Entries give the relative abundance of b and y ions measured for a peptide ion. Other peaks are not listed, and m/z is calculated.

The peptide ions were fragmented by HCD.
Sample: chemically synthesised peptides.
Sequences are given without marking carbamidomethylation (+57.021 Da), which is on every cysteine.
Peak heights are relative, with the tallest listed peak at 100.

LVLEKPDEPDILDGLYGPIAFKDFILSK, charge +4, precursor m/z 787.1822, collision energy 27
147.113,5 "y1"
213.160,100 "b2"
234.145,16 "y2"
326.244,12 "b3"
347.229,10 "y3"
425.755,1 "y7++"
455.286,9 "b4"
460.313,2 "y4"
499.289,1 "y8++"
500.282,1 "y13+++"
511.282,2 "b9++"
534.808,2 "y9++"
537.976,1 "y14+++"
568.795,30 "b10++"
591.350,1 "y10++"
607.381,5 "y5"
625.337,25 "b11++"
633.021,3 "y17+++"
639.876,13 "y11++"
668.387,43 "y12++"
670.715,1 "y18+++"
681.879,4 "b12++"
722.408,3 "y6"
739.393,5 "b13++"
741.408,15 "y20+++"
749.919,61 "y13++"
767.904,7 "b14++"
806.461,11 "y14++"
824.446,1 "b15++"
834.972,51 "y15++"
850.503,2 "y7"
855.116,2 "y23+++"
892.485,87 "y16++"
897.814,5 "y24+++"
924.504,18 "b8"
934.488,1 "b17++"
940.828,4 "y25+++"
949.027,35 "y17++"
978.523,31 "y26+++"
997.572,4 "y8"
1005.569,4 "y18++"
1011.546,3 "y27+++"
1039.556,2 "b19++"
1063.083,3 "y19++"
1068.609,4 "y9"
1111.609,4 "y20++"
1136.583,27 "b10"
1176.130,1 "y21++"
1181.693,1 "y10"
1249.667,13 "b11"
1278.746,4 "y11"
1282.170,7 "y23++"
1335.767,5 "y12"
1498.830,1 "y13"
1534.800,1 "b14"

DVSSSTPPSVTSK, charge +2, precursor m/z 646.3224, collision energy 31
147.113,2 "y1"
215.103,28 "b2"
234.145,2 "y2"
302.135,10 "b3"
335.193,6 "y3"
358.203,8 "y7++"
389.167,2 "b4"
408.727,1 "y8++"
476.199,1 "b5"
577.246,1 "b6"
618.346,12 "y6"
715.398,100 "y7"
816.446,20 "y8"
903.478,17 "y9"
990.510,14 "y10"
1077.542,25 "y11"

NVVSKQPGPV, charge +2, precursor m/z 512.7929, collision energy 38
214.119,42 "b2"
215.139,50 "y2"
272.160,23 "y3"
313.187,11 "b3"
369.213,100 "y4"
497.272,6 "y5"
625.367,6 "y6"
656.373,5 "b6"
712.399,25 "y7"
811.467,21 "y8"

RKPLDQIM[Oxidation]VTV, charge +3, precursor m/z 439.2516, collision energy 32
118.086,36 "y1"
191.632,1 "b3++"
219.134,35 "y2"
248.174,3 "b4++"
285.203,9 "b2"
305.687,11 "b5++"
369.716,32 "b6++"
426.259,100 "b7++"
495.340,9 "b4"
499.776,40 "b8++"
549.310,5 "b9++"
599.834,1 "b10++"
610.367,18 "b5"
738.426,17 "b6"
851.510,9 "b7"
998.545,8 "b8"

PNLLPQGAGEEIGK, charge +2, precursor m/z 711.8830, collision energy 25
147.113,5 "y1"
204.134,5 "y2"
212.103,17 "b2"
317.218,2 "y3"
325.187,54 "b3"
438.271,38 "b4"
493.251,3 "y10++"
632.325,4 "y6"
703.362,9 "y7"
760.384,4 "y8"
985.495,100 "y10"
1098.579,11 "y11"
1211.663,6 "y12"

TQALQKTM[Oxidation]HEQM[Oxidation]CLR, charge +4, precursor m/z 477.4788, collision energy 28
175.119,7 "y1"
230.114,29 "b2"
298.138,2 "y4++"
301.151,5 "b3"
448.234,8 "y3"
487.227,2 "b12+++"
495.218,5 "y7++"
498.560,3 "y11+++"
536.255,17 "y12+++"
559.934,100 "y13+++"
595.269,9 "y4"
602.620,8 "y14+++"
619.260,13 "y9++"
683.307,18 "y10++"
723.328,6 "y5"
747.337,14 "y11++"
803.879,4 "y12++"
852.370,4 "y6"

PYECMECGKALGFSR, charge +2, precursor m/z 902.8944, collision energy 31
175.119,33 "y1"
261.123,87 "b2"
262.151,27 "y2"
390.166,76 "b3"
409.219,14 "y3"
466.241,78 "y4"
550.197,48 "b4"
579.325,61 "y5"
650.362,88 "y6"
681.237,17 "b5"
708.315,47 "y12++"
772.836,73 "y13++"
778.457,21 "y7"
810.280,22 "b6"
835.478,77 "y8"
854.368,63 "y14++"
970.310,6 "b7"
995.509,100 "y9"
1124.552,99 "y10"
1155.427,6 "b9"
1226.464,11 "b10"
1255.592,66 "y11"
1339.548,6 "b11"
1415.623,59 "y12"
1544.665,42 "y13"
1707.729,7 "y14"

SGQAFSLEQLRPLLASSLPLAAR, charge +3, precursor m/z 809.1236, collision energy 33
145.061,12 "b2"
175.119,6 "y1"
264.169,2 "y5++"
273.119,42 "b3"
317.193,1 "y3"
344.156,27 "b4"
491.225,6 "b5"
527.330,17 "y5"
578.257,2 "b6"
604.872,2 "y12++"
640.414,4 "y6"
682.922,17 "y13++"
727.446,7 "y7"
739.464,12 "y14++"
803.494,22 "y15++"
814.478,10 "y8"
868.015,33 "y16++"
885.515,11 "y9"
924.557,34 "y17++"
968.073,100 "y18++"
998.599,4 "y10"
1041.607,70 "y19++"
1077.126,51 "y20++"
1208.736,14 "y12"
1217.627,3 "b11"

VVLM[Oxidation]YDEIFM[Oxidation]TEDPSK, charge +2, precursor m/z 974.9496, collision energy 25
199.144,29 "b2"
312.228,26 "b3"
331.198,53 "y3"
446.225,25 "y4"
459.264,27 "b4"
622.327,20 "b5"
676.315,25 "y6"
737.354,7 "b6"
819.339,28 "y13++"
823.350,11 "y7"
875.881,100 "y14++"
970.419,68 "y8"
979.480,23 "b8"
1083.503,10 "y9"
1212.545,10 "y10"
1327.572,31 "y11"
1490.635,29 "y12"

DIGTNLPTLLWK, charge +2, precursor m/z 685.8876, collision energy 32
147.113,16 "y1"
229.118,39 "b2"
286.140,17 "b3"
333.192,46 "y2"
379.234,3 "y6++"
387.187,6 "b4"
435.776,1 "y7++"
446.276,20 "y3"
501.230,6 "b5"
559.360,8 "y4"
614.314,8 "b6"
660.408,5 "y5"
757.461,100 "y6"
812.415,1 "b8"
870.545,14 "y7"
925.499,2 "b9"
984.588,16 "y8"
1085.635,5 "y9"
1142.657,29 "y10"